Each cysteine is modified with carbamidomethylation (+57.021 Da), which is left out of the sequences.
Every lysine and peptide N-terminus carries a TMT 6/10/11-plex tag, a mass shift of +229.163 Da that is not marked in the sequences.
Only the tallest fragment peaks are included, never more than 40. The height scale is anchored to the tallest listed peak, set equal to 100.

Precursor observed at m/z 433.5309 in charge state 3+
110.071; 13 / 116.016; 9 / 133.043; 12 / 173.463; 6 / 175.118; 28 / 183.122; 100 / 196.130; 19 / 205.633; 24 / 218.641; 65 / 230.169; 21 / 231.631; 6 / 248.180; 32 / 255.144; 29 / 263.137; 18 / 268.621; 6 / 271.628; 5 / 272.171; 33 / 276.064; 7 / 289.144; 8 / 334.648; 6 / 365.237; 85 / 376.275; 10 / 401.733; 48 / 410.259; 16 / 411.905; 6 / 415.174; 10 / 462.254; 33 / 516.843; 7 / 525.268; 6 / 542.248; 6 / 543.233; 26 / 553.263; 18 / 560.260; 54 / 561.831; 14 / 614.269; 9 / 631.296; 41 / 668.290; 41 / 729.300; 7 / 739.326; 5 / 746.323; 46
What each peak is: 175.12 = y1, 272.17 = y2, 560.26 = y4, 631.30 = y5, 746.32 = y6, 553.26 = b2, 668.29 = b3, 739.33 = b4, 255.14 = y2-NH3, 415.17 = y3-NH3, 542.25 = y4-H2O, 543.23 = y4-NH3, 614.27 = y5-NH3, 729.30 = y6-NH3, 365.24 = a1, 525.27 = a2, 276.06 = internal-CD, 133.04 = C(cam) immonium, 230.17 = tag ion
Sequences that fit:
- YCDAQCPR 0.99
Modifications: only the fixed ones
Elemental formula: C50[13C]4H84N15[15N]O17S2
Theoretical neutral mass: 1297.5746 Da
Matched intensity: 52%
Bonds covered: 5 of 7
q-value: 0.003
Taxon: Chaetomium thermophilum
Neutral mass: 1297.571 Da
Cleavage: one end was not made by the enzyme
Order not fixed by the main ion series: Y1-C2, Q5-C6

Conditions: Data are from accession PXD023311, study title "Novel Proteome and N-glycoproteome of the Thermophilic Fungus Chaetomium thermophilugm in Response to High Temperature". Derived from Thermochaetoides thermophila. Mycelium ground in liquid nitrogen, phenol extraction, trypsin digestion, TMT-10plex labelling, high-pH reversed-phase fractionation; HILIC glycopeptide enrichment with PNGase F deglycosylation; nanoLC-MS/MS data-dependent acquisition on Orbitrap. The sample: strain: CGMCC 3.17990; material: mycelium; medium: CCM medium; time: 3 days growth; temperature: 30, 50 and 55 °C mixed in one TMT set; fraction: 16. The enzyme used for digestion was trypsin. Precursors were fragmented using HCD; instrument: Q Exactive Plus.